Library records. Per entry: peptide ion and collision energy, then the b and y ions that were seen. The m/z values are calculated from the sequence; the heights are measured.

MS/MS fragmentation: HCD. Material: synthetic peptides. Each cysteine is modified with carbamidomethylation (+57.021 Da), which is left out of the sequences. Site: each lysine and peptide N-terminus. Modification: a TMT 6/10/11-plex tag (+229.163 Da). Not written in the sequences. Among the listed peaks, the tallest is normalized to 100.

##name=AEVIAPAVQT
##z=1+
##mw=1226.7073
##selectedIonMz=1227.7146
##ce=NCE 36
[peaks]
1) [248.124:2.0] [y(2)]
2) [301.207:11.0] [b(1)]
3) [430.250:91.0] [b(2)]
4) [515.282:3.0] [y(5)]
5) [529.318:100.0] [b(3)]
6) [642.402:58.0] [b(4)]
7) [713.440:28.0] [b(5)]
8) [810.492:2.0] [b(6)]
9) [881.529:5.0] [b(7)]

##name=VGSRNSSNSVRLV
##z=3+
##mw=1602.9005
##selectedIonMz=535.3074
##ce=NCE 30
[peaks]
1) [118.086:13.3] [y(1)]
2) [231.170:24.4] [y(2)]
3) [315.200:80.0] [b(4)++]
4) [329.239:20.0] [b(1)]
5) [372.222:37.8] [b(5)++]
6) [387.271:17.8] [y(3)]
7) [415.738:20.0] [b(6)++]
8) [459.254:53.3] [b(7)++]
9) [473.292:22.2] [b(3)]
10) [486.340:20.0] [y(4)]
11) [516.275:55.6] [b(8)++]
12) [559.791:100.0] [b(9)++]
13) [573.372:44.4] [y(5)]
14) [609.325:42.2] [b(10)++]
15) [609.831:28.9] [y(11)++]
16) [638.342:51.1] [y(12)++]
17) [687.415:44.4] [y(6)]
18) [774.447:37.8] [y(7)]
19) [861.479:22.2] [y(8)]
20) [975.522:31.1] [y(9)]

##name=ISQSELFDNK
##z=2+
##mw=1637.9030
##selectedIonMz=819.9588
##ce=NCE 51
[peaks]
1) [343.254:100.0] [b(1)]
2) [376.276:31.0] [y(1)]
3) [430.286:69.0] [b(2)]
4) [490.319:31.0] [y(2)]
5) [558.345:48.0] [b(3)]
6) [605.346:5.0] [y(3)]
7) [645.377:28.0] [b(4)]
8) [774.419:24.0] [b(5)]

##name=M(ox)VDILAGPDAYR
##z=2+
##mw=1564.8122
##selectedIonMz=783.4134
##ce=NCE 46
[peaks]
1) [175.119:74.7] [y(1)]
2) [338.182:10.7] [y(2)]
3) [377.206:4.0] [b(1)]
4) [409.219:100.0] [y(3)]
5) [476.274:1.3] [b(2)]
6) [524.246:2.7] [y(4)]
7) [591.301:13.3] [b(3)]
8) [621.299:8.0] [y(5)]
9) [678.321:10.7] [y(6)]
10) [704.385:6.7] [b(4)]
11) [749.358:12.0] [y(7)]
12) [817.469:2.7] [b(5)]
13) [862.442:9.3] [y(8)]
14) [975.526:30.7] [y(9)]
15) [1090.553:5.3] [y(10)]
16) [1189.621:4.0] [y(11)]

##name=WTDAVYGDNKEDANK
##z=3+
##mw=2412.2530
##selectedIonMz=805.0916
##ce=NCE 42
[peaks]
1) [376.276:35.0] [y(1)]
2) [416.250:41.0] [b(1)]
3) [490.319:18.0] [y(2)]
4) [517.297:14.0] [b(2)]
5) [561.356:49.0] [y(3)]
6) [581.845:4.0] [y(6)++]
7) [632.324:100.0] [b(3)]
8) [638.867:19.0] [y(7)++]
9) [676.383:19.0] [y(4)]
10) [703.361:45.0] [b(4)]
11) [724.891:3.0] [y(9)++]
12) [802.430:21.0] [b(5)]
13) [805.425:20.0] [y(5)]
14) [806.423:6.0] [y(10)++]
15) [891.475:8.0] [y(12)++]
16) [926.960:8.0] [b(12)++]
17) [965.493:8.0] [b(6)]
18) [999.513:3.0] [y(14)++]
19) [1137.541:8.0] [b(8)]

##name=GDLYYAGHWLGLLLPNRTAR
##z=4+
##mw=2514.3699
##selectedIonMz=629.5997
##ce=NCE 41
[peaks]
1) [175.119:40.0] [y(1)]
2) [246.156:6.0] [y(2)]
3) [347.204:6.0] [y(3)]
4) [357.704:12.0] [y(6)++]
5) [402.219:61.0] [b(2)]
6) [470.788:6.0] [y(8)++]
7) [515.303:63.0] [b(3)]
8) [516.304:22.0] [y(13)+++]
9) [553.777:19.0] [b(8)++]
10) [555.841:57.0] [y(10)++]
11) [612.383:76.0] [y(11)++]
12) [646.817:9.0] [b(9)++]
13) [678.366:100.0] [b(4)]
14) [703.359:10.0] [b(10)++]
15) [705.422:73.0] [y(12)++]
16) [714.401:22.0] [y(6)]
17) [731.869:13.0] [b(11)++]
18) [802.463:12.0] [y(14)++]
19) [827.485:7.0] [y(7)]
20) [837.981:13.0] [y(15)++]
21) [841.429:41.0] [b(5)]
22) [912.466:26.0] [b(6)]
23) [969.488:72.0] [b(7)]

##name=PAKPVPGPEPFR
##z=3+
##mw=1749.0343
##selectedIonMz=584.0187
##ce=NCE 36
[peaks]
1) [175.119:36.0] [y(1)]
2) [323.171:2.0] [y(5)++]
3) [378.263:70.0] [b(3)++]
4) [398.260:11.0] [b(2)]
5) [400.208:6.0] [y(7)++]
6) [419.240:53.0] [y(3)]
7) [426.789:10.0] [b(4)++]
8) [476.323:100.0] [b(5)++]
9) [553.360:34.0] [b(7)++]
10) [645.336:8.0] [y(5)]
11) [666.408:59.0] [b(9)++]
12) [676.898:12.0] [y(10)++]
13) [702.357:12.0] [y(6)]
14) [712.417:5.0] [y(11)++]
15) [714.934:4.0] [b(10)++]
16) [755.518:10.0] [b(3)]
17) [788.469:12.0] [b(11)++]
18) [799.410:91.0] [y(7)]
19) [852.571:1.0] [b(4)]
20) [898.478:4.0] [y(8)]
21) [951.639:14.0] [b(5)]
22) [995.531:57.0] [y(9)]
23) [1423.826:2.0] [y(11)]

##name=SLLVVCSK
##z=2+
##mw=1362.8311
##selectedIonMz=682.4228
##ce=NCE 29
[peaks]
1) [317.202:31.0] [b(1)]
2) [376.276:20.0] [y(1)]
3) [430.286:52.0] [b(2)]
4) [463.308:27.0] [y(2)]
5) [543.370:83.0] [b(3)]
6) [623.338:56.0] [y(3)]
7) [642.439:99.0] [b(4)]
8) [722.407:100.0] [y(4)]
9) [741.507:56.0] [b(5)]
10) [821.475:74.0] [y(5)]
11) [901.538:22.0] [b(6)]
12) [934.559:59.0] [y(6)]
13) [988.570:7.0] [b(7)]
14) [1047.643:28.0] [y(7)]